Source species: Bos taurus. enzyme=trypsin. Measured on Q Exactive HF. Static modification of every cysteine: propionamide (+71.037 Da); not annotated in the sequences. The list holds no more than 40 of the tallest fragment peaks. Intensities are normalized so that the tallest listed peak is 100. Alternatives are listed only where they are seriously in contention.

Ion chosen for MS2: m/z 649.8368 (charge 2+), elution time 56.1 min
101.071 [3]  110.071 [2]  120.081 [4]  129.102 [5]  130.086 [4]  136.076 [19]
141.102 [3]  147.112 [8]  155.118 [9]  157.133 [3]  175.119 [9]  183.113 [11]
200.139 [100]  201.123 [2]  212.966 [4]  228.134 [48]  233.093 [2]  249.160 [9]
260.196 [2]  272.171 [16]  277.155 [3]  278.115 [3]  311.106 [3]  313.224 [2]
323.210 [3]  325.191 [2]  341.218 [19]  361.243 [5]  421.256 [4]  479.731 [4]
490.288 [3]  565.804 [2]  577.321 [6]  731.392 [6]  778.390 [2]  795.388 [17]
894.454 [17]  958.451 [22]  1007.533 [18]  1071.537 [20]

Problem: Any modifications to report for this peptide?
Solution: Yes. To be listed: oxidation on M5.

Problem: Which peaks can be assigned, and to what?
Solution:
y1-H2O+: 129.102
y1-NH3+: 130.086
Y immonium: 136.076
y1+: 147.112
a2+: 200.139
b2+: 228.134
internal LY-CO: 249.160
y2+: 260.196
internal LY: 277.155
internal YM[Oxidation]: 311.106
a3+: 313.224
b3-H2O+: 323.210
b3+: 341.218
y3+: 361.243
y8++: 479.731
y4+: 490.288
y5+: 577.321
y7-CH4SO+: 731.392
y7+: 795.388
y8-CH4SO+: 894.454
y8+: 958.451
y9-CH4SO+: 1007.533
y9+: 1071.537

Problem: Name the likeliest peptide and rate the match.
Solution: NILYM[Oxidation]ASETIK
Reliability: 0.99

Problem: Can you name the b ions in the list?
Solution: b2 and b3.

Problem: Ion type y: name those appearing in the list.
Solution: y1, y2, y3, y4, y5, y7, y8 and y9.